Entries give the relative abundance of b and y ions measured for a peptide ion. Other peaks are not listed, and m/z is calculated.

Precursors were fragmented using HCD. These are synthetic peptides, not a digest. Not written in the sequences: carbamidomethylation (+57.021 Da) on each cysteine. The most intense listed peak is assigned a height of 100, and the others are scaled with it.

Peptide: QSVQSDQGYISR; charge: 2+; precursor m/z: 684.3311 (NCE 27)
[175.1190,11] "y1"
[216.0979,37] "b2"
[262.1510,49] "y2"
[315.1663,48] "b3"
[375.2350,38] "y3"
[443.2249,8] "b4"
[527.2516,18] "y9^2"
[530.2569,2] "b5"
[538.2984,12] "y4"
[576.7858,9] "y10^2"
[595.3198,48] "y5"
[645.2839,4] "b6"
[723.3784,42] "y6"
[773.3424,1] "b7"
[838.4053,36] "y7"
[925.4374,100] "y8"
[993.4272,1] "b9"
[1053.4960,58] "y9"
[1152.5643,27] "y10"
[1239.5964,8] "y11"

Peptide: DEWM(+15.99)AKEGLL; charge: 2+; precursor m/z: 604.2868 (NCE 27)
[132.1019,48] "y1"
[245.0768,30] "b2"
[245.1860,13] "y2"
[302.2074,2] "y3"
[389.2124,1] "y7^2"
[431.1561,30] "b3"
[431.2500,4] "y4"
[453.6867,1] "b7^2"
[482.2520,100] "y8^2"
[538.7395,5] "b9^2"
[559.3450,25] "y5"
[578.1915,23] "b4"
[630.3821,56] "y6"
[649.2286,13] "b5"
[777.4175,48] "y7"
[906.3662,4] "b7"
[963.3876,21] "b8"
[1076.4717,16] "b9"

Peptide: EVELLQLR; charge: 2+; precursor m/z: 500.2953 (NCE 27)
[175.1190,12] "y1"
[229.1183,21] "b2"
[265.1765,5] "y4^2"
[288.2030,29] "y2"
[321.7185,4] "y5^2"
[358.1609,11] "b3"
[386.2398,1] "y6^2"
[416.2616,78] "y3"
[435.7740,1] "y7^2"
[471.2449,3] "b4"
[529.3456,100] "y4"
[642.4297,54] "y5"
[771.4723,79] "y6"
[870.5407,1] "y7"

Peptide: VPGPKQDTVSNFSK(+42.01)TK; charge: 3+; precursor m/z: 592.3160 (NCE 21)
[147.1128,3] "y1"
[197.1284,5] "b2"
[248.1605,6] "y2"
[326.6869,4] "y5^2"
[361.6952,2] "b7^2"
[383.7083,7] "y6^2"
[412.2191,24] "b8^2"
[418.2660,6] "y3"
[427.2243,38] "y7^2"
[461.7533,46] "b9^2"
[476.7585,9] "y8^2"
[505.2980,51] "y4"
[527.2824,1] "y9^2"
[562.2908,26] "b11^2"
[635.8250,22] "b12^2"
[652.3665,42] "y5"
[679.3409,4] "b13^2"
[722.3832,5] "b7"
[761.3990,2] "y13^2"
[764.3937,4] "b14^2"
[766.4094,38] "y6"
[789.9097,22] "y14^2"
[814.9175,4] "b15^2"
[823.4308,27] "b8"
[838.4361,19] "y15^2"
[853.4414,100] "y7"
[922.4993,31] "b9"
[952.5098,8] "y8"
[1009.5313,6] "b10"
[1123.5742,1] "b11"

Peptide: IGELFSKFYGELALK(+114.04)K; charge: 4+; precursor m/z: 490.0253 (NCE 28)
[147.1128,13] "y1"
[171.1128,22] "b2"
[251.6710,9] "y3^2"
[287.1896,15] "y4^2"
[300.1554,39] "b3"
[343.7316,16] "y5^2"
[389.2507,39] "y2"
[413.2395,16] "b4"
[461.7553,6] "b8^2"
[502.3347,88] "y3"
[518.2953,7] "y8^2"
[560.3079,23] "b5"
[571.7977,7] "b10^2"
[573.3719,100] "y4"
[596.3295,8] "y14^3"
[615.3366,20] "y15^3"
[636.3190,36] "b11^2"
[647.3399,8] "b6"
[655.8770,7] "y10^2"
[686.4559,22] "y5"
[692.8610,11] "b12^2"
[699.3930,20] "y11^2"
[772.9272,44] "y12^2"
[815.4985,7] "y6"
[829.4692,18] "y13^2"
[872.5200,8] "y7"
[893.9905,6] "y14^2"
[1085.5667,7] "b9"
[1142.5880,7] "b10"
[1271.6306,21] "b11"

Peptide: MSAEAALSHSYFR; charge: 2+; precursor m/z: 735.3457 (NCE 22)
[175.1190,8] "y1"
[419.1595,28] "b4"
[485.2507,7] "y3"
[490.1966,12] "b5"
[526.2696,23] "y9^2"
[561.2337,25] "b6"
[572.2827,24] "y4"
[590.7909,25] "y10^2"
[626.3094,81] "y11^2"
[669.8255,37] "y12^2"
[674.3178,20] "b7"
[709.3416,53] "y5"
[796.3737,100] "y6"
[909.4577,72] "y7"
[980.4948,63] "y8"
[1051.5320,57] "y9"
[1180.5746,12] "y10"
[1295.5725,9] "b12"

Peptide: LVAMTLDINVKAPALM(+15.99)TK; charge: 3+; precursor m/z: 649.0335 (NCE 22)
[213.1598,22] "b2"
[284.1969,7] "b3"
[415.2374,1] "b4"
[601.3523,2] "y11^2"
[658.8658,4] "y12^2"
[676.3698,2] "y6"
[715.4078,8] "y13^2"
[747.4069,1] "y7"
[765.9316,21] "y14^2"
[831.4519,18] "y15^2"
[866.9705,100] "y16^2"
[916.5046,5] "y17^2"

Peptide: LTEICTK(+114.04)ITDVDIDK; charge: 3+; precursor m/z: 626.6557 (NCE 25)
[147.1128,15] "y1"
[215.1390,32] "b2"
[262.1397,6] "y2"
[344.1816,11] "b3"
[375.2238,4] "y3"
[403.2005,4] "y7^2"
[457.2657,13] "b4"
[459.7426,4] "y8^2"
[480.7446,5] "b7^2"
[490.2508,10] "y4"
[537.2866,3] "b8^2"
[580.8115,6] "y9^2"
[589.3192,17] "y5"
[617.2963,15] "b5"
[631.3353,12] "y10^2"
[704.3461,24] "y6"
[711.3506,42] "y11^2"
[718.3440,7] "b6"
[767.8927,31] "y12^2"
[805.3938,66] "y7"
[832.4140,100] "y13^2"
[882.9379,55] "y14^2"
[918.4778,39] "y8"
[960.4819,18] "b7"
[1073.5659,5] "b8"
[1160.6157,6] "y9"
[1261.6635,5] "y10"

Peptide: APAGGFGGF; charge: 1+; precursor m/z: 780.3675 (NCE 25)
[166.0863,4] "y1"
[169.0972,16] "b2"
[240.1343,6] "b3"
[280.1292,13] "y3"
[297.1557,9] "b4"
[354.1772,39] "b5"
[427.1976,14] "y4"
[484.2191,14] "y5"
[501.2456,100] "b6"
[541.2405,45] "y6"
[558.2671,47] "b7"
[612.2776,18] "y7"
[615.2885,48] "b8"
[709.3304,57] "y8"

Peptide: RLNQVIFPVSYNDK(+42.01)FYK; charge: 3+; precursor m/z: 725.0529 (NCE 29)
[147.1128,6] "y1"
[256.6506,6] "b4^2"
[306.1848,21] "b5^2"
[310.1761,8] "y2"
[362.7269,16] "b6^2"
[384.2354,1] "b3"
[436.2610,10] "b7^2"
[457.2445,6] "y3"
[484.7874,4] "b8^2"
[510.2453,1] "y7^2"
[512.2939,29] "b4"
[603.2955,1] "y9^2"
[611.3624,53] "b5"
[627.3501,10] "y4"
[651.8219,35] "y10^2"
[724.4464,100] "b6"
[742.3770,9] "y5"
[856.4199,18] "y6"
[871.5148,100] "b7"
[1019.4833,19] "y7"
[1067.6360,7] "b9"
[1106.5153,70] "y8"
[1154.6681,3] "b10"
[1205.5837,18] "y9"
[1302.6365,42] "y10"
[1449.7048,6] "y11"

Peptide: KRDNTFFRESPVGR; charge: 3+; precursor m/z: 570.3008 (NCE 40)
[175.1190,100] "y1"
[214.6344,6] "y4^2"
[232.1404,15] "y2"
[285.2033,9] "b2"
[331.2088,6] "y3"
[381.6983,6] "b6^2"
[400.2303,15] "b3"
[400.7223,3] "y7^2"
[428.2616,38] "y4"
[474.2565,6] "y8^2"
[514.2732,6] "b4"
[515.2936,53] "y5"
[533.2831,18] "b8^2"
[547.7907,9] "y9^2"
[597.8044,6] "b9^2"
[598.3146,24] "y10^2"
[615.3209,6] "b5"
[641.3204,21] "b10^2"
[644.3362,47] "y6"
[655.3360,47] "y11^2"
[712.8495,47] "y12^2"
[739.3810,12] "b12^2"
[762.3893,15] "b6"
[767.8917,18] "b13^2"
[909.4577,9] "b7"

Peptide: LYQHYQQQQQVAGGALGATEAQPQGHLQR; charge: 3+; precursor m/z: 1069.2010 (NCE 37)
[175.1190,11] "y1"
[277.1547,6] "b2"
[303.1775,10] "y2"
[405.2133,4] "b3"
[416.2616,10] "y3"
[418.2303,10] "y7^2"
[481.2299,6] "b7^2"
[542.2722,13] "b4"
[545.2593,11] "b8^2"
[553.3205,8] "y4"
[609.2885,20] "b9^2"
[610.3420,20] "y5"
[673.3178,21] "b10^2"
[705.3355,21] "b5"
[722.8521,9] "b11^2"
[738.4006,8] "y6"
[758.3706,4] "b12^2"
[815.3920,4] "b14^2"
[817.4239,3] "y16^2"
[833.3940,23] "b6"
[835.4533,100] "y7"
[961.4526,22] "b7"
[963.5119,19] "y8"
[1034.5490,32] "y9"
[1089.5112,25] "b8"
[1163.5916,16] "y10"
[1217.5698,15] "b9"
[1234.6013,3] "b23^2"
[1264.6393,21] "y11"
[1332.6655,2] "y25^2"
[1335.6764,12] "y12"
[1345.6284,11] "b10"
[1392.6979,41] "y13"
[1444.6968,6] "b11"
[1505.7819,11] "y14"
[1515.7339,4] "b12"
[1576.8190,4] "y15"
[1629.7769,2] "b14"
[1633.8405,3] "y16"
[1690.8619,10] "y17"
[1761.8990,9] "y18"

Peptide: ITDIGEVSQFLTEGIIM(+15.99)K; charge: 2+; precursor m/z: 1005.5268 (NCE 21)
[147.1128,8] "y1"
[294.1482,33] "y2"
[330.1660,25] "b3"
[407.2323,50] "y3"
[443.2500,25] "b4"
[520.3163,8] "y4"
[577.3378,50] "y5"
[629.3141,33] "b6"
[706.3804,25] "y6"
[728.3825,58] "b7"
[807.4280,50] "y7"
[815.4146,17] "b8"
[840.9475,17] "y15^2"
[898.4609,17] "y16^2"
[920.5121,33] "y8"
[943.4731,17] "b9"
[948.9848,8] "y17^2"
[1067.5806,42] "y9"
[1090.5415,25] "b10"
[1195.6392,25] "y10"
[1203.6256,25] "b11"
[1282.6711,100] "y11"
[1381.7396,33] "y12"
[1433.7158,17] "b13"
[1510.7821,17] "y13"
[1567.8036,50] "y14"
[1603.8214,17] "b15"
[1716.9054,8] "b16"